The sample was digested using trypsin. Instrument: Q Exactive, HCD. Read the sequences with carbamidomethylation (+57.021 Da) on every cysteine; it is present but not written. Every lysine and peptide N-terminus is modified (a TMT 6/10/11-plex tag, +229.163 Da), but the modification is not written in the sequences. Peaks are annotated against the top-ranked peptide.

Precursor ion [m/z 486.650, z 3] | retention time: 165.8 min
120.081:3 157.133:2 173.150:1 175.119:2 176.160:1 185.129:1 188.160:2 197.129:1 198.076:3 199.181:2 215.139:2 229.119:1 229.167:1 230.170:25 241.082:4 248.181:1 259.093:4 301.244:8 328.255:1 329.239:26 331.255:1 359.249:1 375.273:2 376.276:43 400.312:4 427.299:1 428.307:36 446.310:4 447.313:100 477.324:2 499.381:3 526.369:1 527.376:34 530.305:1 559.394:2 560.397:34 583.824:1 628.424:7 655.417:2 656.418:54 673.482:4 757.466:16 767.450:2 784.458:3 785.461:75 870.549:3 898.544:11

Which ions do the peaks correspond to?
376.276 y1 | 447.313 y2 | 560.397 y3 | 673.482 y4 | 329.239 b1 | 428.307 b2 | 527.376 b3 | 656.418 b4 | 785.461 b5 | 898.544 b6 | 359.249 y1-NH3 | 767.450 b5-H2O | 301.244 a1 | 400.312 a2 | 499.381 a3 | 628.424 a4 | 757.466 a5 | 870.549 a6 | 157.133 LA-CO internal | 185.129 LA internal | 229.119 VE internal | 241.082 EE-H2O internal | 259.093 EE internal | 230.170 tag ion

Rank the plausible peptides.
VVVEELLAK
ID confidence: 99%

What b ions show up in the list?
b1, b2, b3, b4, b5 and b6.